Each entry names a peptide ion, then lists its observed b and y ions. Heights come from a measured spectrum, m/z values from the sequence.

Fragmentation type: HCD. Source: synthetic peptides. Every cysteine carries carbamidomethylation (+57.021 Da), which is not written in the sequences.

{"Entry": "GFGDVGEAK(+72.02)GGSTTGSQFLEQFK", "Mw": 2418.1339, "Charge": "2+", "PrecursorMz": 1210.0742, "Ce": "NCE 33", "mz": [147.113, 205.097, 262.119, 294.181, 377.146, 422.240, 476.214, 533.235, 551.282, 662.278, 664.366, 733.315, 811.435, 933.431, 939.493, 990.453, 1026.526, 1047.474, 1079.519, 1083.547, 1134.506, 1184.595, 1285.642, 1372.674, 1429.696, 1486.717, 1686.833, 1757.870, 1886.913, 1943.935], "I": [90, 198, 109, 245, 288, 176, 160, 33, 377, 62, 263, 121, 355, 71, 89, 28, 123, 50, 21, 320, 25, 230, 163, 130, 255, 1000, 231, 182, 31, 105], "ann": ["y1", "b2", "b3", "y2", "b4", "y3", "b5", "b6", "y4", "b7", "y5", "b8", "y6", "b9", "y7", "b10", "y8", "b11", "y20²⁺", "y9", "b12", "y10", "y11", "y12", "y13", "y14", "y15", "y16", "y17", "y18"]}

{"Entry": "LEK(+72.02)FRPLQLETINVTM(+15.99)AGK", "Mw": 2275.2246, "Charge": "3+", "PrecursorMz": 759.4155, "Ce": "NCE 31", "mz": [147.113, 204.134, 222.129, 243.134, 275.171, 368.687, 373.713, 422.207, 443.250, 478.782, 523.254, 542.811, 599.353, 622.323, 663.874, 714.398, 736.366, 746.420, 765.913, 770.940, 843.472, 843.964, 849.450, 877.496, 917.498, 950.498, 956.556, 1017.556, 1079.540, 1082.078, 1084.615, 1192.624, 1197.699, 1320.683, 1326.742, 1427.789, 1530.820, 1540.873, 1654.916, 1753.985], "I": [296, 266, 4, 933, 308, 10, 107, 350, 491, 144, 719, 944, 292, 391, 306, 294, 1000, 424, 49, 18, 151, 193, 315, 24, 276, 718, 291, 467, 401, 205, 645, 174, 214, 6, 202, 120, 9, 25, 37, 20], "ann": ["y1", "y2", "b3²⁺", "b2", "y3", "y7²⁺", "b5²⁺", "y4", "b3", "b7²⁺", "y5", "b8²⁺", "b9²⁺", "y6", "b10²⁺", "b11²⁺", "y7", "b5", "y14²⁺", "b12²⁺", "b6", "y15²⁺", "y8", "b14²⁺", "y16²⁺", "y9", "b7", "y17²⁺", "y10", "y18²⁺", "b8", "y11", "b9", "y12", "b10", "b11", "y14", "b12", "b13", "b14"]}

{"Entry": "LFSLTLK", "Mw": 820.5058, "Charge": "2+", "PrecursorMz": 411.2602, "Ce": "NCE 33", "mz": [147.113, 260.197, 261.160, 348.192, 361.245, 474.329, 561.361, 708.429], "I": [514, 489, 171, 50, 601, 161, 1000, 627], "ann": ["y1", "y2", "b2", "b3", "y3", "y4", "y5", "y6"]}

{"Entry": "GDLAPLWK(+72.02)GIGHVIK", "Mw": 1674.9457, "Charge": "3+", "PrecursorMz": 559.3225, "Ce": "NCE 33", "mz": [147.113, 173.056, 260.197, 286.140, 357.177, 359.265, 496.324, 553.346, 555.327, 567.314, 611.869, 660.395, 666.430, 695.914, 723.451, 923.567, 1109.647, 1222.731], "I": [289, 222, 368, 1000, 171, 96, 97, 288, 430, 50, 102, 852, 93, 182, 958, 657, 793, 243], "ann": ["y1", "b2", "y2", "b3", "b4", "y3", "y4", "y5", "y9²⁺", "b6", "y10²⁺", "y11²⁺", "y6", "y12²⁺", "y7", "y8", "y9", "y10"]}

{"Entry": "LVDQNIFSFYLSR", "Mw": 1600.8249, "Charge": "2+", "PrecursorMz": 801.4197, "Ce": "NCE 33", "mz": [175.119, 213.160, 262.151, 328.187, 375.235, 456.245, 538.298, 570.288, 683.372, 685.367, 772.399, 919.467, 1032.551, 1146.594, 1274.653, 1389.680, 1488.748], "I": [175, 208, 95, 92, 65, 27, 134, 65, 36, 133, 380, 1000, 269, 325, 108, 347, 27], "ann": ["y1", "b2", "y2", "b3", "y3", "b4", "y4", "b5", "b6", "y5", "y6", "y7", "y8", "y9", "y10", "y11", "y12"]}

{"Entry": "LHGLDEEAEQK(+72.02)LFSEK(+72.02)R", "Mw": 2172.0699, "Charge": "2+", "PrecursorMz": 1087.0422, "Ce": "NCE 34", "mz": [175.119, 251.150, 308.172, 375.235, 421.256, 504.278, 536.283, 591.310, 665.325, 738.378, 794.368, 851.462, 865.405, 1030.500, 1051.578, 1122.506, 1179.637, 1308.679, 1322.622, 1379.717, 1508.759, 1582.775, 1637.802, 1752.829, 1865.913, 1922.934], "I": [322, 1000, 573, 264, 49, 63, 92, 260, 59, 269, 139, 259, 62, 250, 180, 68, 187, 225, 65, 346, 144, 49, 186, 206, 71, 378], "ann": ["y1", "b2", "b3", "y2", "b4", "y3", "b5", "y4", "b6", "y5", "b7", "y6", "b8", "y16²⁺", "y7", "b10", "y8", "y9", "b11", "y10", "y11", "b13", "y12", "y13", "y14", "y15"]}

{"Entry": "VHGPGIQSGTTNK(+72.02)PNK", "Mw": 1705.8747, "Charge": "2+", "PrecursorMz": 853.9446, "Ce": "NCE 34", "mz": [237.135, 261.156, 294.156, 358.208, 448.230, 558.325, 561.314, 672.367, 735.881, 804.410, 931.484, 1018.516, 1146.575, 1149.565, 1349.681, 1413.733, 1470.755], "I": [1000, 172, 456, 795, 92, 168, 315, 154, 124, 323, 222, 298, 298, 109, 200, 195, 618], "ann": ["b2", "y2", "b3", "y3", "b5", "y4", "b6", "y5", "y14²⁺", "y15²⁺", "y8", "y9", "y10", "b12", "b13", "y13", "y14"]}

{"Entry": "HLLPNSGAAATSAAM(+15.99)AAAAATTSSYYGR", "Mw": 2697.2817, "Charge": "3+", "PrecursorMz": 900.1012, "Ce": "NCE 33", "mz": [175.119, 232.140, 251.150, 360.195, 364.234, 431.233, 466.751, 517.275, 558.267, 631.828, 645.299, 645.310, 705.346, 732.331, 740.864, 776.383, 790.421, 833.379, 833.380, 861.458, 932.495, 934.427, 1005.464, 1033.542, 1076.501, 1120.575, 1147.538, 1191.612, 1218.575, 1262.649, 1289.612], "I": [203, 121, 238, 126, 238, 216, 179, 138, 75, 423, 308, 308, 381, 470, 202, 242, 210, 382, 382, 248, 277, 625, 1000, 181, 799, 103, 800, 291, 413, 249, 191], "ann": ["y1", "y2", "b2", "b7²⁺", "b3", "b9²⁺", "b10²⁺", "b11²⁺", "y4", "b14²⁺", "y5", "y13²⁺", "b15²⁺", "y6", "b16²⁺", "b17²⁺", "b8", "y7", "y17²⁺", "b9", "b10", "y8", "y9", "b11", "y10", "b12", "y11", "b13", "y12", "b14", "y13"]}

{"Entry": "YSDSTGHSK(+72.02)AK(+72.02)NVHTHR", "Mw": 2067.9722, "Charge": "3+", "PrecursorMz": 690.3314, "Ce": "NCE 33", "mz": [175.119, 312.178, 413.226, 550.284, 661.352, 729.882, 852.432, 909.946, 953.462], "I": [357, 372, 412, 580, 335, 413, 692, 515, 1000], "ann": ["y1", "y2", "y3", "y4", "y10²⁺", "y11²⁺", "y14²⁺", "y15²⁺", "y16²⁺"]}